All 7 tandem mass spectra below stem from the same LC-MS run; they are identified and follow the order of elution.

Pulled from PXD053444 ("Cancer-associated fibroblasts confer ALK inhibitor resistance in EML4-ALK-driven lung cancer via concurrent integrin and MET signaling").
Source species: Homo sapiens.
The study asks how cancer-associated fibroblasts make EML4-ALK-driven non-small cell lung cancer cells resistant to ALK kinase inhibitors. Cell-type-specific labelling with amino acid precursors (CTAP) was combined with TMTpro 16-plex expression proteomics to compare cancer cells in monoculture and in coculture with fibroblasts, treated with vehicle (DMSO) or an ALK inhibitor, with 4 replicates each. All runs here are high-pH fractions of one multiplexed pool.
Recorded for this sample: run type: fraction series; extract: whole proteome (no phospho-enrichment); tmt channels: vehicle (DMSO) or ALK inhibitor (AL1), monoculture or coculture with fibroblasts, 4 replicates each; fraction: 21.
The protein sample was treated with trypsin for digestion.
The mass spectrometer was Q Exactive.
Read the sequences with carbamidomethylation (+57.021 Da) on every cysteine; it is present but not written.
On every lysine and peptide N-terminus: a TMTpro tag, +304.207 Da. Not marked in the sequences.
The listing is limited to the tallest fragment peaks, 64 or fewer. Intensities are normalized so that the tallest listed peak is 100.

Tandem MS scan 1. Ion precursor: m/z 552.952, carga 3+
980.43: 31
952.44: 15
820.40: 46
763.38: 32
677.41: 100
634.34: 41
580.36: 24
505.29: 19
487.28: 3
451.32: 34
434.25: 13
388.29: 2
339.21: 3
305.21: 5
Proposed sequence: EAEEGCPEK, 99%
Mods: only the fixed ones
Order taken from the database: none
Labelled peaks:
980.43: 31 [b6]
952.44: 15 [a6]
820.40: 46 [b5]
763.38: 32 [b4]
677.41: 100 [y3]
634.34: 41 [b3]
580.36: 24 [y2]
505.29: 19 [b2]
487.28: 3 [b2-18]
451.32: 34 [y1]
434.25: 13 [b1]
388.29: 2 [unknown]
339.21: 3 [y3^2+]
305.21: 5 [whole tag]

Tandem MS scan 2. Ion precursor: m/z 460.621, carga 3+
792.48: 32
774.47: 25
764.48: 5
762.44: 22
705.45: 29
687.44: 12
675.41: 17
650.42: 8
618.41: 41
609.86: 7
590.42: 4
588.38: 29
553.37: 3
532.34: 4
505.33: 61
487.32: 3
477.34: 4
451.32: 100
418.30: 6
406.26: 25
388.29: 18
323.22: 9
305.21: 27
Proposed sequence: TVLSSHK, 99%
Mods: only the fixed ones
Order taken from the database: none
Labelled peaks:
792.48: 32 [b5]
774.47: 25 [b5-18]
764.48: 5 [a5]
762.44: 22 [y4]
705.45: 29 [b4]
687.44: 12 [b4-18]
675.41: 17 [y3]
650.42: 8 [unknown]
618.41: 41 [b3]
609.86: 7 [unknown]
590.42: 4 [a3]
588.38: 29 [y2]
553.37: 3 [unknown]
532.34: 4 [unknown]
505.33: 61 [b2]
487.32: 3 [b2-18]
477.34: 4 [a2]
451.32: 100 [y1]
418.30: 6 [unknown]
406.26: 25 [b1]
388.29: 18 [unknown]
323.22: 9 [unknown]
305.21: 27 [whole tag]

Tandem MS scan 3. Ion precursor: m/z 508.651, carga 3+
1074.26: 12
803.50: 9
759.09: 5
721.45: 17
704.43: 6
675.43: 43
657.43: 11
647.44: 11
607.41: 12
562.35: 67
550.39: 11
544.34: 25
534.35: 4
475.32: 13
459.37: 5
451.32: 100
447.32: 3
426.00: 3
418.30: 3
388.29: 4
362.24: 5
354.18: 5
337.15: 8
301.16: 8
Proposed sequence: GLSIQNGVK, 99%
Mods: only the fixed ones
Order taken from the database: none
Labelled peaks:
1074.26: 12 [unknown]
803.50: 9 [b5]
759.09: 5 [unknown]
721.45: 17 [y4]
704.43: 6 [y4-17]
675.43: 43 [b4]
657.43: 11 [b4-18]
647.44: 11 [a4]
607.41: 12 [y3]
562.35: 67 [b3]
550.39: 11 [y2]
544.34: 25 [b3-18]
534.35: 4 [a3]
475.32: 13 [b2]
459.37: 5 [unknown]
451.32: 100 [y1]
447.32: 3 [a2]
426.00: 3 [unknown]
418.30: 3 [unknown]
388.29: 4 [unknown]
362.24: 5 [b1]
354.18: 5 [unknown]
337.15: 8 [unknown]
301.16: 8 [unknown]

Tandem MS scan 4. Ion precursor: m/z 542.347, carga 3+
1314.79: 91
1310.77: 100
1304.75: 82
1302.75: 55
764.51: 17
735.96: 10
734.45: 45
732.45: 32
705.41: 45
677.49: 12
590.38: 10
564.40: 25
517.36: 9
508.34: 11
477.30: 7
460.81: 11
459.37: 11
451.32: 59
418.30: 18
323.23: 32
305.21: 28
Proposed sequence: ATLDRSLLK, 99%
Mods: only the fixed ones
Order taken from the database: A1-T2, R5-S6
Labelled peaks:
1314.79: 91 [unknown]
1310.77: 100 [unknown]
1304.75: 82 [unknown]
1302.75: 55 [unknown]
764.51: 17 [unknown]
735.96: 10 [unknown]
734.45: 45 [unknown]
732.45: 32 [unknown]
705.41: 45 [b4]
677.49: 12 [y3]
590.38: 10 [b3]
564.40: 25 [y2]
517.36: 9 [unknown]
508.34: 11 [unknown]
477.30: 7 [b2]
460.81: 11 [y5^2+]
459.37: 11 [unknown]
451.32: 59 [y1]
418.30: 18 [unknown]
323.23: 32 [unknown]
305.21: 28 [whole tag]

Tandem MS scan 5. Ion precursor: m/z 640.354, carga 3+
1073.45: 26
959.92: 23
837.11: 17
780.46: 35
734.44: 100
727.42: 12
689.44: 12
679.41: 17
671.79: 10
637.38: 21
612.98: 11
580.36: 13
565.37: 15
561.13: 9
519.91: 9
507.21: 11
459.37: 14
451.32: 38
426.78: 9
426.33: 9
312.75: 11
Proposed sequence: FLNTYQNPGEK, 99%
Mods: only the fixed ones
Order taken from the database: F1-L2, Y5-N7
Labelled peaks:
1073.45: 26 [unknown]
959.92: 23 [unknown]
837.11: 17 [unknown]
780.46: 35 [b4]
734.44: 100 [y4]
727.42: 12 [unknown]
689.44: 12 [unknown]
679.41: 17 [b3]
671.79: 10 [unknown]
637.38: 21 [y3]
612.98: 11 [unknown]
580.36: 13 [y2]
565.37: 15 [b2]
561.13: 9 [unknown]
519.91: 9 [unknown]
507.21: 11 [unknown]
459.37: 14 [unknown]
451.32: 38 [y1]
426.78: 9 [unknown]
426.33: 9 [unknown]
312.75: 11 [unknown]

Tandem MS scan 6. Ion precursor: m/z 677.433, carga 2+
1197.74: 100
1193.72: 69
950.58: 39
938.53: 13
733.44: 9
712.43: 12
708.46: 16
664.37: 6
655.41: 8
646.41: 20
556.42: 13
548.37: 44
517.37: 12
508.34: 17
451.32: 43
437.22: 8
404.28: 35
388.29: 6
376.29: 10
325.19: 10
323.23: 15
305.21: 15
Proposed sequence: VLESLGK, 99%
Mods: only the fixed ones
Order taken from the database: none
Labelled peaks:
1197.74: 100 [unknown]
1193.72: 69 [unknown]
950.58: 39 [y6]
938.53: 13 [unknown]
733.44: 9 [b4]
712.43: 12 [unknown]
708.46: 16 [y4]
664.37: 6 [unknown]
655.41: 8 [unknown]
646.41: 20 [b3]
556.42: 13 [unknown]
548.37: 44 [unknown]
517.37: 12 [b2]
508.34: 17 [y2]
451.32: 43 [y1]
437.22: 8 [unknown]
404.28: 35 [b1]
388.29: 6 [unknown]
376.29: 10 [a1]
325.19: 10 [unknown]
323.23: 15 [unknown]
305.21: 15 [whole tag]

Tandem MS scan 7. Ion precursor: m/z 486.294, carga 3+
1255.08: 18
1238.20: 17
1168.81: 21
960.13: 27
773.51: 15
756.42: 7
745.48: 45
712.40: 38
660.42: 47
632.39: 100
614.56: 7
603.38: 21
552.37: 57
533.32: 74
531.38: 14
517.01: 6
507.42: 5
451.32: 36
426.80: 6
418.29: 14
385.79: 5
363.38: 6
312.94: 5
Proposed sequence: LDVLCTK, 99%
Mods: only the fixed ones
Order taken from the database: none
Labelled peaks:
1255.08: 18 [unknown]
1238.20: 17 [unknown]
1168.81: 21 [unknown]
960.13: 27 [unknown]
773.51: 15 [unknown]
756.42: 7 [unknown]
745.48: 45 [b4]
712.40: 38 [y3]
660.42: 47 [unknown]
632.39: 100 [b3]
614.56: 7 [unknown]
603.38: 21 [unknown]
552.37: 57 [y2]
533.32: 74 [b2]
531.38: 14 [unknown]
517.01: 6 [unknown]
507.42: 5 [unknown]
451.32: 36 [y1]
426.80: 6 [unknown]
418.29: 14 [b1]
385.79: 5 [unknown]
363.38: 6 [unknown]
312.94: 5 [unknown]